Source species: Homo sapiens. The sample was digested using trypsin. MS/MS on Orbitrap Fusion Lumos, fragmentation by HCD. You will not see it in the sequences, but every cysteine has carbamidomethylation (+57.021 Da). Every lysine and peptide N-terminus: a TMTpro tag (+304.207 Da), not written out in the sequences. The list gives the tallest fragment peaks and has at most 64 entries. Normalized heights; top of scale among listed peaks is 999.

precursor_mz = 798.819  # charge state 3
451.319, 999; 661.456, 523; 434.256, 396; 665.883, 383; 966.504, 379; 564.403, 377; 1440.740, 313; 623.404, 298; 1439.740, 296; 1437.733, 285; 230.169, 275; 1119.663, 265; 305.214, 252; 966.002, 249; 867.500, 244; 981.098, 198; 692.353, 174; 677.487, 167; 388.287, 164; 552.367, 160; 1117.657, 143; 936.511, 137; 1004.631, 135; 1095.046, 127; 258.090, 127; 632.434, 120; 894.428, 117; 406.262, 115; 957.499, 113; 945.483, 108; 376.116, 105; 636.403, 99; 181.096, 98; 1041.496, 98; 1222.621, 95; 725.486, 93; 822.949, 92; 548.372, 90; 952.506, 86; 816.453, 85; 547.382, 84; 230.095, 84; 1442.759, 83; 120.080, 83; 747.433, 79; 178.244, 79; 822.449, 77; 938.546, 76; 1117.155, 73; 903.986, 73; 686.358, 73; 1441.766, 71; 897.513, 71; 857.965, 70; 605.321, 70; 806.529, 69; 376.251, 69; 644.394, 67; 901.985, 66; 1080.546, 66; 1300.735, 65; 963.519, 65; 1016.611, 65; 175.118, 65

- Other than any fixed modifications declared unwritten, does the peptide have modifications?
  No, nothing to report.

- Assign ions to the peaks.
  451.319 y1 +K; 564.403 y2 +L; 661.456 y3 +P; 547.382 y4++ +K; 632.434 y6++ +GL; 725.486 y8++ +SV; 981.098 y13++; 434.256 b1 +E; 644.394 b3 +PL; 945.483 b6 +GED; 867.500 b11++; 406.262 a1; 305.214 whole tag

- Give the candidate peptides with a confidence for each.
  EPLGEDSVGLKPLK
How sure: 99%